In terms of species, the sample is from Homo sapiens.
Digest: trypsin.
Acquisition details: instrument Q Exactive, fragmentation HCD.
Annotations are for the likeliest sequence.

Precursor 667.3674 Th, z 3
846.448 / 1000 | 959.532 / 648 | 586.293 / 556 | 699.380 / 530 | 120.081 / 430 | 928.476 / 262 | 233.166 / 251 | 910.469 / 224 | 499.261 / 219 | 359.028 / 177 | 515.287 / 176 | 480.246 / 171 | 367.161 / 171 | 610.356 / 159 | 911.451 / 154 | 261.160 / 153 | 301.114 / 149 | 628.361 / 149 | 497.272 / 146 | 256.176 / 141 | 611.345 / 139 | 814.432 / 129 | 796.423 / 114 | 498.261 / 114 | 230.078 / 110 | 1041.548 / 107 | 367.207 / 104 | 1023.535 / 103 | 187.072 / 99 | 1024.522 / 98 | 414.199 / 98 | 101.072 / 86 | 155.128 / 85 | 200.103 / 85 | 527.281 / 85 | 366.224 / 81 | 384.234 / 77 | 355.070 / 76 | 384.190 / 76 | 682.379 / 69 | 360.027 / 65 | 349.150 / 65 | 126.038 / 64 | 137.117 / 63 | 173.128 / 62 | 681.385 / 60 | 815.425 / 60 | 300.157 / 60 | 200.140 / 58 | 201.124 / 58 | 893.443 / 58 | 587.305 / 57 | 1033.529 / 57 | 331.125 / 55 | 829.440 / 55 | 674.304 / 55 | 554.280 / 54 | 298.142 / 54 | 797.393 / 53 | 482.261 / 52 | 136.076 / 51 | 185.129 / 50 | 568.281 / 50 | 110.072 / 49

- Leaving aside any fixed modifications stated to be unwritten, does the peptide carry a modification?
  Yes: a heavy SILAC label on K18.

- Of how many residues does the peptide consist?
  18 residues in total.

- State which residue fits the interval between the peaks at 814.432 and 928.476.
  Delta = 114.044; match: asparagine (N) (residue mass 114.043).

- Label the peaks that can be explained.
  {"y(1)": 155.128, "y(2)": 256.176, "y(3)": 384.234, "y(4)": 499.261, "y(5)": 586.293, "y(6)": 699.380, "y(7)": 846.448, "y(8)": 959.532, "b(2)": 200.103, "b(5)": 515.287, "b(8)": 814.432, "b(9)": 928.476, "y(1)-H2O": 137.117, "y(3)-H2O": 366.224, "y(3)-NH3": 367.207, "y(5)-H2O": 568.281, "b(4)-H2O": 384.190, "b(5)-H2O": 497.272, "b(5)-NH3": 498.261, "b(6)-H2O": 610.356, "b(6)-NH3": 611.345, "b(7)-NH3": 682.379, "b(8)-H2O": 796.423, "b(9)-H2O": 910.469, "b(9)-NH3": 911.451, "a(1)": 101.072, "int. LS-CO": 173.128, "int. IA": 185.129, "int. AD": 187.072, "int. LS": 201.124, "int. DN": 230.078, "int. IF-CO": 233.166, "int. IF": 261.160, "int. IAD": 300.157, "int. ADN": 301.114, "int. SDQ": 331.125, "int. IADN": 414.199, "F immonium": 120.081}

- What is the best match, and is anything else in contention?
  QATTIIADNIIFLSDQTK[+8.0142]
Probability correct: 99%
Other candidates: none

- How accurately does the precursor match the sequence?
  Computed m/z 667.3645, giving +4.3 ppm error.

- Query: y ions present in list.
  y1, y2, y3, y4, y5, y6, y7 and y8.

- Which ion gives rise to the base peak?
  The peak at m/z 846.448 is y(7): the last 7 residues (FLSDQTK), charge 1+.